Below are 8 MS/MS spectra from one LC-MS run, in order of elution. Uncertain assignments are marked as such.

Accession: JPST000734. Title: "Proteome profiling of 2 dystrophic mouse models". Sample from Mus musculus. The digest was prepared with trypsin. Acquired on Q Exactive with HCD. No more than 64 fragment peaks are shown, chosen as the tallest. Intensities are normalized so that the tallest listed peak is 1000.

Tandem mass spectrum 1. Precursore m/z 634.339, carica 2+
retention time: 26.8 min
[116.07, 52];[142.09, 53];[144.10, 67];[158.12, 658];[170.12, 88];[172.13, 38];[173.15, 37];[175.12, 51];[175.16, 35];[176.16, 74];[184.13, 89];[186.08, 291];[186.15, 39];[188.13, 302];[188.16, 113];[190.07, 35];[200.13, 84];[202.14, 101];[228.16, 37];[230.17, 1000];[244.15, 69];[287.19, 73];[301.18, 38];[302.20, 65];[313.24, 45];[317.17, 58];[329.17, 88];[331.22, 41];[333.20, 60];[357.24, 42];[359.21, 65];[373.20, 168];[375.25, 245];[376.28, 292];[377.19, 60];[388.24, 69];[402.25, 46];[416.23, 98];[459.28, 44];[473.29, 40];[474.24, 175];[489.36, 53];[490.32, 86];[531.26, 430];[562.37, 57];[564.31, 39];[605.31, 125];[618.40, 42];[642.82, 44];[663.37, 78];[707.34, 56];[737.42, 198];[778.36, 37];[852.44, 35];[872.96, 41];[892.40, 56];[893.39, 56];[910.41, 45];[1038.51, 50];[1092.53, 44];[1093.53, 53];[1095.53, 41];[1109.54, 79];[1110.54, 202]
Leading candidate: (+229.16)-GEDGW(+3.99)NK(+229.16) (0.90)
Formula: C49[13C]8H88N12[15N]2O18 | Share of listed intensity explained: 35% | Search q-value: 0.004 | Neutral mass: 1266.663 Da
Fragment matches: {"230.17": "cleaved tag", "531.26": "b3+", "376.28": "y1+", "737.42": "y4+", "416.23": "b2+", "490.32": "y2+", "663.37": "y3-NH3+", "287.19": "b1+", "388.24": "a2+", "892.40": "b6+", "473.29": "y2-NH3+", "778.36": "b5+", "852.44": "y5+"}

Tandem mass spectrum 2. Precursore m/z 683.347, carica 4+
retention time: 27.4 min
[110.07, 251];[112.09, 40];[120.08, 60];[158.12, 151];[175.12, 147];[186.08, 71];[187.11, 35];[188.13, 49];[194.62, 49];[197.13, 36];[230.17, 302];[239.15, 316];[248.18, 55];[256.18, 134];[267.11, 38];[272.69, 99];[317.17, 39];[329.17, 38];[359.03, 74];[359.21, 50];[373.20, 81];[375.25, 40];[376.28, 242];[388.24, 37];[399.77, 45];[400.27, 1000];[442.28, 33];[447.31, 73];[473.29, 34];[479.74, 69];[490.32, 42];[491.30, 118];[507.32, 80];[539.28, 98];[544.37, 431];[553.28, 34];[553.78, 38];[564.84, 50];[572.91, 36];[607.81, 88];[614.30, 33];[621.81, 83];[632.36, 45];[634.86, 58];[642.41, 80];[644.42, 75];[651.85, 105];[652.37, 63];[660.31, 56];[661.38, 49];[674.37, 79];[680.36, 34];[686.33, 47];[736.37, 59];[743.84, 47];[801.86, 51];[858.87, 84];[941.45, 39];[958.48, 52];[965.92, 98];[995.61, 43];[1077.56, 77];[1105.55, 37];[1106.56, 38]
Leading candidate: (+229.16)-EREAENFHEDDDVDVRPAK(+229.16) isolated at M+1 (0.99)
Formula: C110[13C]8H183N31[15N]2O41 | Share of listed intensity explained: 60% | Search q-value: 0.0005 | Neutral mass: 2729.359 Da (M+1 peak)
Fragment matches: {"400.27": "y5++", "544.37": "y3+", "230.17": "cleaved tag", "110.07": "imm(H)", "376.28": "y1+", "256.18": "internal VR", "272.69": "y3++", "965.92": "b14++", "858.87": "b12++", "621.81": "b8++", "507.32": "y7++", "1077.56": "a7+", "447.31": "y2+", "479.74": "b6++", "120.08": "imm(F)", "958.48": "b6+", "564.84": "y8++", "359.21": "b1+", "686.33": "b9++", "743.84": "b10++", "995.61": "y7-H2O+", "112.09": "imm(R-NH3)", "941.45": "b6-NH3+", "1106.56": "b7+ 13C", "553.78": "b7++ 13C", "267.11": "internal HE", "1105.55": "b7+", "572.91": "b12+++", "553.28": "b7++"}

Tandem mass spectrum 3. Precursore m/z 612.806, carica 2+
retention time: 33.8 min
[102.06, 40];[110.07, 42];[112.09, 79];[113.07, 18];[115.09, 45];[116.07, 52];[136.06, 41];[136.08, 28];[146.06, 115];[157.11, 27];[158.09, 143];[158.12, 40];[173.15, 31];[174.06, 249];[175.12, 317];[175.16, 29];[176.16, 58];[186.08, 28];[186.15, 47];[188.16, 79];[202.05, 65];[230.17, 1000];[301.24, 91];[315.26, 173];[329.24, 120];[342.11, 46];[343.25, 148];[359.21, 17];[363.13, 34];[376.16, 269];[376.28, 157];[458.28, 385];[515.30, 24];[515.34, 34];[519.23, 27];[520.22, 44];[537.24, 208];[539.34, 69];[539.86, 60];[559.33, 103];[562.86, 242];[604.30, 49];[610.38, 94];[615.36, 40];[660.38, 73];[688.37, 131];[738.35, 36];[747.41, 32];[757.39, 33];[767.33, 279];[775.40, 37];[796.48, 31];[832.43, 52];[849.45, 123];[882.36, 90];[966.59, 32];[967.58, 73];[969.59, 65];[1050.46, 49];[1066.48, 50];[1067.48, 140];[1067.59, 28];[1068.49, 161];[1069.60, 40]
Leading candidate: (+229.16)-IDTESGW(+31.99)R (0.90)
Formula: C49[13C]4H82N13[15N]O19 | Share of listed intensity explained: 57% | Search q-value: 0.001 | Neutral mass: 1223.597 Da
Fragment matches: {"230.17": "cleaved tag", "458.28": "b2+", "175.12": "y1+", "767.33": "y6+", "376.16": "y2-NH3+", "537.24": "y4+", "315.26": "a1+", "343.25": "b1+", "158.09": "y1-NH3+", "688.37": "b4+", "559.33": "b3+", "882.36": "y7+", "112.09": "imm(R-NH3)", "660.38": "a4+", "832.43": "b6+", "520.22": "y4-NH3+", "102.06": "imm(E)", "775.40": "b5+", "363.13": "internal SGW(+31.99)", "757.39": "b5-H2O+", "747.41": "a5+", "519.23": "y4-H2O+", "157.11": "y1-H2O+"}

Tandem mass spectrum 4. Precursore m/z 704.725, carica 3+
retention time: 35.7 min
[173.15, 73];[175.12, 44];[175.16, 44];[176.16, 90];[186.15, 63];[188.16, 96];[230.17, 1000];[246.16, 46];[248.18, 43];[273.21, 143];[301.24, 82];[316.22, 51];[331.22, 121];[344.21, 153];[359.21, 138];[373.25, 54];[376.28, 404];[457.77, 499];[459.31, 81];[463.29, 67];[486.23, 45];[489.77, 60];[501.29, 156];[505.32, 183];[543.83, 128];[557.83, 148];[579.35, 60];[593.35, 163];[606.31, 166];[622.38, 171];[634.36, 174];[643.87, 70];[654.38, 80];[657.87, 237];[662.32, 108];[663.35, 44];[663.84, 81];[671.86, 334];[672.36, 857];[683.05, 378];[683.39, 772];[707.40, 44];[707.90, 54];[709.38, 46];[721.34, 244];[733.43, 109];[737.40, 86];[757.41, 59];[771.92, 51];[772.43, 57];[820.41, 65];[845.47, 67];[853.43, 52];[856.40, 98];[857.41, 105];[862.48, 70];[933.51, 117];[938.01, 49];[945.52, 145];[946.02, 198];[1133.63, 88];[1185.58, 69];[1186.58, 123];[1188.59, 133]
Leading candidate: (+229.16)-EM(+15.99)K(+229.16)DSLAEVEEK(+229.16) isolated at M+1 (0.90)
Formula: C82[13C]12H158N17[15N]3O31S | Share of listed intensity explained: 37% | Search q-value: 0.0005 | Neutral mass: 2111.153 Da (M+1 peak)
Fragment matches: {"230.17": "cleaved tag", "683.39": "precursor-CH4SO+++ 13C", "376.28": "y1+", "683.05": "precursor-CH4SO+++", "505.32": "y2+", "634.36": "y3+", "359.21": "b1+", "331.22": "a1+", "933.51": "y6+", "733.43": "y4+", "1133.63": "y8+", "862.48": "y5+", "489.77": "b4++"}

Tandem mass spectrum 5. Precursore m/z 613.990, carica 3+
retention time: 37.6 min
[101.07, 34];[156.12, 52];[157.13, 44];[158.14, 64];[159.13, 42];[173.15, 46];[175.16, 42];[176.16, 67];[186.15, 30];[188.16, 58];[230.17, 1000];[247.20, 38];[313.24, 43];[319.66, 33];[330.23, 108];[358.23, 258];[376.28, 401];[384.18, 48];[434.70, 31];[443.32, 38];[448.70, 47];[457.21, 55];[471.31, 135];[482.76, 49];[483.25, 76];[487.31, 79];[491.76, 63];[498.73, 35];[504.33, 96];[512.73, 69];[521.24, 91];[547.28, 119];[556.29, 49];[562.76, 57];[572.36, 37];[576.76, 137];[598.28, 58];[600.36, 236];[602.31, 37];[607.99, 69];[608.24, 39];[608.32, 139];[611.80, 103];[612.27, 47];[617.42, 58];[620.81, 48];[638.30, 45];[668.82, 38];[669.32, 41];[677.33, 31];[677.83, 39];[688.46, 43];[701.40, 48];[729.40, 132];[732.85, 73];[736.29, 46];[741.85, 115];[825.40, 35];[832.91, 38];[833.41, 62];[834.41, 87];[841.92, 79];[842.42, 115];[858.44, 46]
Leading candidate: unknown
Neutral mass: 1838.948 Da

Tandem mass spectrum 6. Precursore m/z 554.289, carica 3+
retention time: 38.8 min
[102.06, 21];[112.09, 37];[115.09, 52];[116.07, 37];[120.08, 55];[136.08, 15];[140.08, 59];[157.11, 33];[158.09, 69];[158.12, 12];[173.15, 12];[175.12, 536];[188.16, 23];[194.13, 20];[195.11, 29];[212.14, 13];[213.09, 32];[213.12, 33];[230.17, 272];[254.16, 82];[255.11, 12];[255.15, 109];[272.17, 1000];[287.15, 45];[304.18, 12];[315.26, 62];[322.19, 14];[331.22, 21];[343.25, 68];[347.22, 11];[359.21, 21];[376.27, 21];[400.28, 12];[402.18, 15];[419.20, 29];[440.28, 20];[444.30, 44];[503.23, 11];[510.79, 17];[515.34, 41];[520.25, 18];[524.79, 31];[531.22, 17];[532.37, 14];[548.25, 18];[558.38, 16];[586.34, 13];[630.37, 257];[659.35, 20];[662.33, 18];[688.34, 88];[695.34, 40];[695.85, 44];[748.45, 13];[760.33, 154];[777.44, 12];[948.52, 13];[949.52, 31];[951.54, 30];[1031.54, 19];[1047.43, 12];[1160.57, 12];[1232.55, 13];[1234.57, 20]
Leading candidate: none found
Neutral mass: 1659.845 Da

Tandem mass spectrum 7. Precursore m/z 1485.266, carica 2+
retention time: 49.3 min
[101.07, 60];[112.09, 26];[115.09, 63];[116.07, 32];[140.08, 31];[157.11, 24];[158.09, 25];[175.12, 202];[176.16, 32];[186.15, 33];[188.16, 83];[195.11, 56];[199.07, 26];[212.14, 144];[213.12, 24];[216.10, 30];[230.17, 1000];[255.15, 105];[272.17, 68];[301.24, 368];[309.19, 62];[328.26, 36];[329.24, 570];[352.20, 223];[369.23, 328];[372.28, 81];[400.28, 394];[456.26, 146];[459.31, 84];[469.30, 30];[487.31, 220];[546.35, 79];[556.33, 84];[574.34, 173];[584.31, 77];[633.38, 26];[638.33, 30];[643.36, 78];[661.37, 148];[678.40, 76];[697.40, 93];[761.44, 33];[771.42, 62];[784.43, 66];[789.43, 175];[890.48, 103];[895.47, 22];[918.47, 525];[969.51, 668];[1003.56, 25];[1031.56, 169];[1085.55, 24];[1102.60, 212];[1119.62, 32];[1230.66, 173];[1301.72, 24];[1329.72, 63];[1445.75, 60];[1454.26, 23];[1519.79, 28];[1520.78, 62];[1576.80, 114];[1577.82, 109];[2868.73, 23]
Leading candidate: (+229.16)-VASSSQELAQVGPAAM(+15.99)LN(+0.98)GQSLQSPPR (0.90)
Formula: C122[13C]4H210N35[15N]O44S | Share of listed intensity explained: 88% | Neutral mass: 2968.517 Da
Fragment matches: {"230.17": "cleaved tag", "969.51": "y9+", "329.24": "b1+", "918.47": "b7+", "400.28": "b2+", "301.24": "a1+", "369.23": "y3+", "352.20": "y3-NH3+", "487.31": "b3+", "1102.60": "b9+", "175.12": "y1+", "789.43": "b6+", "574.34": "b4+", "1230.66": "b10+", "1031.56": "b8+", "661.37": "b5+", "456.26": "y4+", "1576.80": "y16-CH4SO+", "255.15": "y2-NH3+", "890.48": "a7+", "697.40": "y6+", "556.33": "b4-H2O+", "459.31": "a3+", "372.28": "a2+", "546.35": "a4+", "643.36": "b5-H2O+", "584.31": "y5+", "272.17": "y2+", "784.43": "y7+", "1329.72": "b11+", "771.42": "b6-H2O+", "101.07": "imm(Q)", "195.11": "internal PP", "761.44": "a6+", "216.10": "internal SQ", "469.30": "b3-H2O+", "1519.79": "y15-CH4SO+", "633.38": "a5+", "112.09": "imm(R-NH3)", "158.09": "y1-NH3+", "1003.56": "a8+", "157.11": "y1-H2O+", "1301.72": "a11+", "895.47": "y8-NH3+"}

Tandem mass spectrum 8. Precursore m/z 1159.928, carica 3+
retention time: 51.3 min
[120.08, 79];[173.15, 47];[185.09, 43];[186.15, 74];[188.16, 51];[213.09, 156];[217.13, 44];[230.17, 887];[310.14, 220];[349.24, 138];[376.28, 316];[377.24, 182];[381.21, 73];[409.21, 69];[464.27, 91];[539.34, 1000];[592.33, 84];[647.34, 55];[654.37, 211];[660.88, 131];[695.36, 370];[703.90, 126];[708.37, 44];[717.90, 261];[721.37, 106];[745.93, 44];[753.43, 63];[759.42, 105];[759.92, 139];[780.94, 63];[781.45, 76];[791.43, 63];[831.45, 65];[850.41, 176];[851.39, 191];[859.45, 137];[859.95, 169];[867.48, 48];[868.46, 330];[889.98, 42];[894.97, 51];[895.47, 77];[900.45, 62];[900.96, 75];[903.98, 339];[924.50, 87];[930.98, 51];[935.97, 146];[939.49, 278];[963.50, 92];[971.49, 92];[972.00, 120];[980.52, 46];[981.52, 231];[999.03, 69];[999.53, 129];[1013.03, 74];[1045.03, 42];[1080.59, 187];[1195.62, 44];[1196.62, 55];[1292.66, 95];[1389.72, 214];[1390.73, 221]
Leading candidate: (+229.16)-FSQEEIK(+229.16)NM(+15.99)W(+31.99)AAFPPDVGGNVDYK(+229.16) (0.90)
Formula: C149[13C]12H240N33[15N]3O47S | Share of listed intensity explained: 68% | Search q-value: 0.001 | Neutral mass: 3476.762 Da
Fragment matches: {"539.34": "y2+", "230.17": "cleaved tag", "695.36": "y11++", "376.28": "y1+", "717.90": "b8++", "981.52": "y7+", "1390.73": "y11+ 13C", "310.14": "internal PPD", "1389.72": "y11+", "654.37": "y3+", "1080.59": "y8+", "377.24": "b1+", "850.41": "b5+", "213.09": "internal PD", "935.97": "b11++", "349.24": "a1+", "660.88": "b7++", "972.00": "b12++ 13C", "721.37": "b4+", "1292.66": "y10+", "971.49": "b12++", "963.50": "b6+", "464.27": "b2+", "924.50": "y6+", "592.33": "b3+", "120.08": "imm(F)", "900.96": "b10++ 13C", "409.21": "internal PPDV", "791.43": "b9++", "753.43": "y4+", "900.45": "b10++", "1196.62": "y9+ 13C", "867.48": "y5+", "1195.62": "y9+", "185.09": "internal PD-CO", "1045.03": "b13++"}